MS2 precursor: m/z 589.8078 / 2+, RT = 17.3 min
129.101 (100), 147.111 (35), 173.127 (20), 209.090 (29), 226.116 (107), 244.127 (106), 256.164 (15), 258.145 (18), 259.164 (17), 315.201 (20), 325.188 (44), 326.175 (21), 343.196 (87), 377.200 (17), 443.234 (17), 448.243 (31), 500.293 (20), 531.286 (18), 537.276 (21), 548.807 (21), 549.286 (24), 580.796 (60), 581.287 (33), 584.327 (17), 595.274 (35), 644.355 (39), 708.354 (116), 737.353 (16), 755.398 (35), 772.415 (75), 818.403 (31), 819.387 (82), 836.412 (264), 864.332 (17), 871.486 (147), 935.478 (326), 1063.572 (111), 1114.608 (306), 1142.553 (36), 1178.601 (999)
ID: DKVQLM[+15.9949]ATEK
Estimated confidence: 99%
Could also be: none close
Mods: oxidation on M6
Elemental formula: C49H87N13O18S
Monoisotopic mass: 1177.6013 Da
Share of listed intensity explained: 81%
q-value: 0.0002
Protein: E3 ubiquitin-protein ligase Bre1 (Bre1, Q9VRP9)
Taxon: Drosophila melanogaster
Residues whose order the peaks leave open: M6-A7, T8-E9
Interpreted peaks:
129.101 100 y1-H2O
147.111 35 y1
173.127 20 unknown
209.090 29 unknown
226.116 107 b2-H2O
244.127 106 b2
256.164 15 unknown
258.145 18 y2-H2O
259.164 17 unknown
315.201 20 a3
325.188 44 b3-H2O
326.175 21 unknown
343.196 87 b3
377.200 17 y3
443.234 17 unknown
448.243 31 unknown
500.293 20 unknown
531.286 18 unknown
537.276 21 unknown
548.807 21 unknown
549.286 24 unknown
580.796 60 parent-H2O(2+)
581.287 33 parent-NH3(2+)
584.327 17 unknown
595.274 35 y5
644.355 39 y6-CH4SO
708.354 116 y6
737.353 16 unknown
755.398 35 unknown
772.415 75 y7-CH4SO
818.403 31 y7-H2O
819.387 82 y7-NH3
836.412 264 y7
864.332 17 unknown
871.486 147 y8-CH4SO
935.478 326 y8
1063.572 111 y9
1114.608 306 unknown
1142.553 36 unknown
1178.601 999 parent

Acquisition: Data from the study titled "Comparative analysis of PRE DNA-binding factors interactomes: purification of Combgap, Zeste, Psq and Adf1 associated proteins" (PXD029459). Species: Drosophila melanogaster. Sample conditions: strain: S2 cells; material: nuclear extract; extract: immunoprecipitation eluate. The proteins underwent trypsin digestion. Data were collected on Orbitrap Fusion Lumos.